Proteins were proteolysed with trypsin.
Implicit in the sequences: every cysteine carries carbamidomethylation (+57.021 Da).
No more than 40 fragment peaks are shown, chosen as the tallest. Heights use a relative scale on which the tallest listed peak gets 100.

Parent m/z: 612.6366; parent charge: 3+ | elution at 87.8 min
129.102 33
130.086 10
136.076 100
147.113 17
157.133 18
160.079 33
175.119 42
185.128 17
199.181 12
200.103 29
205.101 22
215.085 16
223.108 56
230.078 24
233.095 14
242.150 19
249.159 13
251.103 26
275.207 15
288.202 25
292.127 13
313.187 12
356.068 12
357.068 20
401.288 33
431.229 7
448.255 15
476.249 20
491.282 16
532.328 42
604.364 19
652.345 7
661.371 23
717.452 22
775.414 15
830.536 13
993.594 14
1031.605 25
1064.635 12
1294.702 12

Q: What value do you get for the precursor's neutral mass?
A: Using (m/z − 1.00728) × 3, the mass is 1834.888 Da.

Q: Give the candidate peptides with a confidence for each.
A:
#1 LAGAYLGGDENNEMLIR (very strong)

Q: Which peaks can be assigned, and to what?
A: 136.076: Y immonium, 157.133: a_2, 175.119: y_1, 185.128: b_2, 200.103: internal-AGA, 230.078: internal-GGD, 242.150: b_3, 288.202: y_2, 292.127: internal-GAY, 313.187: b_4, 401.288: y_3, 448.255: a_5, 476.249: b_5, 532.328: y_4, 661.371: y_5, 775.414: y_6
Another precursor seems to contribute: MTAQLDNAYILLTDKK, 3+, precursor 613.33. Ions: 147.113: y_1, 233.095: b_2, 275.207: y_2, 491.282: y_4, 604.364: y_5, 717.452: y_6, 830.536: y_7, 993.594: y_8, 1064.635: y_9